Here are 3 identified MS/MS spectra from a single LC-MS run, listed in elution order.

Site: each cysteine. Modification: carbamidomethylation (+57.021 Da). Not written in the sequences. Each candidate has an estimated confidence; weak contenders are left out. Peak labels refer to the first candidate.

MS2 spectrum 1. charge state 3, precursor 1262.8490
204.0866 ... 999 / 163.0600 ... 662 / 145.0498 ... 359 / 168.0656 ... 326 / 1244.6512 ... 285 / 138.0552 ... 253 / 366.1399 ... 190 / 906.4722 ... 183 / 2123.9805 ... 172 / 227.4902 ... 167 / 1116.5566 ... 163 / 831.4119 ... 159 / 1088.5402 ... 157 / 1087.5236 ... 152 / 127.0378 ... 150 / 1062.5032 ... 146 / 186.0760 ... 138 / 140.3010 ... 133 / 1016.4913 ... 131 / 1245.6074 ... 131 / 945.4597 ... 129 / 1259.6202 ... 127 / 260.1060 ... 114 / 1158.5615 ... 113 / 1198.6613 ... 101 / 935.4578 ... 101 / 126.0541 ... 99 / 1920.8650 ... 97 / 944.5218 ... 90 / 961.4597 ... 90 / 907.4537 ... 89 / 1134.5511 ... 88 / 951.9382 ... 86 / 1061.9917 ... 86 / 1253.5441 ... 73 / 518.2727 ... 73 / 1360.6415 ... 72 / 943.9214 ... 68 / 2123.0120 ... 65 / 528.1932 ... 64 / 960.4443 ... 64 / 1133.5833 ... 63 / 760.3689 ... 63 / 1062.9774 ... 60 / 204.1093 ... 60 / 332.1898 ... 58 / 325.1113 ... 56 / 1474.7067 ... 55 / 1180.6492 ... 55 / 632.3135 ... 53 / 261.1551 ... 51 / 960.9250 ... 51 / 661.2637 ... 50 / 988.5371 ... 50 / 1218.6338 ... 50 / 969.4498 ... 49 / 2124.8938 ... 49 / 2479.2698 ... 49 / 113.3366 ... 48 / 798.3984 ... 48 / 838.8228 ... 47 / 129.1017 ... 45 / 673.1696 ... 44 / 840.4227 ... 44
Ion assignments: 261.1551 y2, 332.1898 y3, 518.2727 y4, 632.3135 y5, 760.3689 y6, 831.4119 y7, 945.4597 y8, 1016.4913 y9, 1087.5236 y10, 1158.5615 y11, 1259.6202 y12, 1360.6415 y13, 1474.7067 y14, 260.1060 b2, 661.2637 b5, 129.1017 y1-H2O, 138.0552 HexNAc fragment, 168.0656 HexNAc-2H2O, 186.0760 HexNAc-H2O, 204.0866 HexNAc, 366.1399 HexHexNAc, 528.1932 Hex2HexNAc, 960.4443 Y0++, 1061.9917 Y1++
Leading candidate: MQWN[Glycan:HexNAc2Hex9]TTAAANAQNWANK isolated at M+2
Probability: 90%
Explained intensity: 44%
Species: Bos taurus
Neutral mass: 3785.525 Da (M+2 peak)

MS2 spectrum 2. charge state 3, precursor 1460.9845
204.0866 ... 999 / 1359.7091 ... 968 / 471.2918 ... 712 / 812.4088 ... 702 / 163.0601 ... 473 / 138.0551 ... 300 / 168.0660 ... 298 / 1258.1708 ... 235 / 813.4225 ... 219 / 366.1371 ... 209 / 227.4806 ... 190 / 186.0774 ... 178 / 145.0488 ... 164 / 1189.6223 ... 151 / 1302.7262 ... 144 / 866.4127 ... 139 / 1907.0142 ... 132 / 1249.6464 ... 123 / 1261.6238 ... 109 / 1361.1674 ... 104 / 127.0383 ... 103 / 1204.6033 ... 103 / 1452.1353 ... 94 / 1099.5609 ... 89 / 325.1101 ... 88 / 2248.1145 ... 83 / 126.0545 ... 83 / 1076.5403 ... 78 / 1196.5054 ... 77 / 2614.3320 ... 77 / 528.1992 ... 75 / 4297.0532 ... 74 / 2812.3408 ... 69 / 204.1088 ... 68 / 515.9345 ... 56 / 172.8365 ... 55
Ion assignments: 471.2918 y4, 812.4088 y7, 1099.5609 y10, 866.4127 b9, 1076.5403 b11, 1189.6223 b12, 1302.7262 b13, 138.0551 HexNAc fragment, 168.0660 HexNAc-2H2O, 186.0774 HexNAc-H2O, 204.0866 HexNAc, 366.1371 HexHexNAc, 528.1992 Hex2HexNAc, 1258.1708 Y0++, 1359.7091 Y1++
Leading candidate: GNVVTSHGNPILLN[Glycan:HexNAc2Hex9]SSIPEDPNIK isolated at M+1
Probability: 90%
Explained intensity: 67%
Species: Bos taurus
Neutral mass: 4379.932 Da (M+1 peak)

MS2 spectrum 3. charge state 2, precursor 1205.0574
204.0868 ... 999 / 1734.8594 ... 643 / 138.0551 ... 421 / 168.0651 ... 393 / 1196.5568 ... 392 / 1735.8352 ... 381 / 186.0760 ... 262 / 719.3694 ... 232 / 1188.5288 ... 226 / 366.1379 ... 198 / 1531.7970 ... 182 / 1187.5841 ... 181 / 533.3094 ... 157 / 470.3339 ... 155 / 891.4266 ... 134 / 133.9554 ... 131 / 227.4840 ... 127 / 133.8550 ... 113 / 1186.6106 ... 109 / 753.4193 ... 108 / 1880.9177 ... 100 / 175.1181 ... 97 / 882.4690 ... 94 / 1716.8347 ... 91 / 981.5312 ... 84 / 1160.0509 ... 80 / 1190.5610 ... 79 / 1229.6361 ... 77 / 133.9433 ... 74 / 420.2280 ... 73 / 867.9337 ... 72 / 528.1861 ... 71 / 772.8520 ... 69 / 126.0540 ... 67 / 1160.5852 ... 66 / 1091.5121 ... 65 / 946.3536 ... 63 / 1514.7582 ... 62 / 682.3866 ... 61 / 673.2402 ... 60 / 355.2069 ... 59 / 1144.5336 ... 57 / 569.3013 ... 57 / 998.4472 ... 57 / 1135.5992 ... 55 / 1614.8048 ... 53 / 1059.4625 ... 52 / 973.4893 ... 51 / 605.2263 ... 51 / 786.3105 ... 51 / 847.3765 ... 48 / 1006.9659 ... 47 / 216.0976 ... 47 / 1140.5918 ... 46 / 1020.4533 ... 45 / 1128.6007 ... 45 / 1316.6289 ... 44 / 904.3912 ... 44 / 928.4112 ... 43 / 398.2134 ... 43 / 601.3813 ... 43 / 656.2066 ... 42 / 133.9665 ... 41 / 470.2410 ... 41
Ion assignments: 355.2069 y3, 470.2410 y4, 569.3013 y5, 682.3866 y6, 753.4193 y7, 882.4690 y8, 981.5312 y9, 1128.6007 y10, 1229.6361 y11, 216.0976 b2, 138.0551 HexNAc fragment, 168.0651 HexNAc-2H2O, 186.0760 HexNAc-H2O, 204.0868 HexNAc, 366.1379 HexHexNAc, 528.1861 Hex2HexNAc, 867.9337 Y1++, 1734.8594 Y1, 1880.9177 Y1+Fuc
Leading candidate: TN[Glycan:HexNAc2Hex2Fuc1]STFVEALVDHAK isolated at M+1
Probability: 90%
Explained intensity: 47%
Species: Bos taurus
Neutral mass: 2408.100 Da (M+1 peak)

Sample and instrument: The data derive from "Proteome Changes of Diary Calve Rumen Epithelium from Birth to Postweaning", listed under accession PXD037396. The origin of the sample is Bos taurus. Sample details: strain: Holstein; material: rumen epithelium. Digested with trypsin. Peptides were fragmented with HCD and the spectra were recorded on Q Exactive HF.